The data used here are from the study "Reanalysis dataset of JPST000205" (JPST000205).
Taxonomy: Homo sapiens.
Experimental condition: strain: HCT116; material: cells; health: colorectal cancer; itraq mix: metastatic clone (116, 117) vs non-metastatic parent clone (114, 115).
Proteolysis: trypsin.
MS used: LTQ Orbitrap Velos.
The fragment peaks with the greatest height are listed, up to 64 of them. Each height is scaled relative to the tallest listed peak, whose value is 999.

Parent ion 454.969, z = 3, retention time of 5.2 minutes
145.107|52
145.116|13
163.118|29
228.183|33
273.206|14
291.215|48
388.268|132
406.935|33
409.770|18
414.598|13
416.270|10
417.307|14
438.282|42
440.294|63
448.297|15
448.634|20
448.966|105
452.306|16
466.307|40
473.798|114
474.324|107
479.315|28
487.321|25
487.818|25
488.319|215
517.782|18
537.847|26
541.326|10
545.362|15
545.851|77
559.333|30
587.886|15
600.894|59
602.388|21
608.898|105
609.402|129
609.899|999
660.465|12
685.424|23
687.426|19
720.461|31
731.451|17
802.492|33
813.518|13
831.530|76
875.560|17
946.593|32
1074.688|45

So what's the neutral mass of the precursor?
It is 1361.885 Da, since (m/z − 1.00728) × 3 gives that value.

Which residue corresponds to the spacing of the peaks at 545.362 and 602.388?
Difference 57.026, in line with glycine (G) (residue mass 57.021).

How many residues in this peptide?
Its length is 8 residues.

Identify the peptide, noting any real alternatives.
[iTRAQ4plex]-K[iTRAQ4plex]AGGTK[iTRAQ4plex]PK[iTRAQ4plex], probability 99%

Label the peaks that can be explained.
488.319 (b6²⁺), 388.268 (y2), 473.798 (y7²⁺), 448.966 (precursor-H2O³⁺), 291.215 (y1), 438.282 (y6²⁺), 946.593 (y7), 479.315 (b6-H2O²⁺), 685.424 (b5-H2O), 602.388 (b4), 409.770 (y5²⁺), 875.560 (y6), 545.362 (b3), 273.206 (y1-H2O), 417.307 (b1), 660.465 (y3)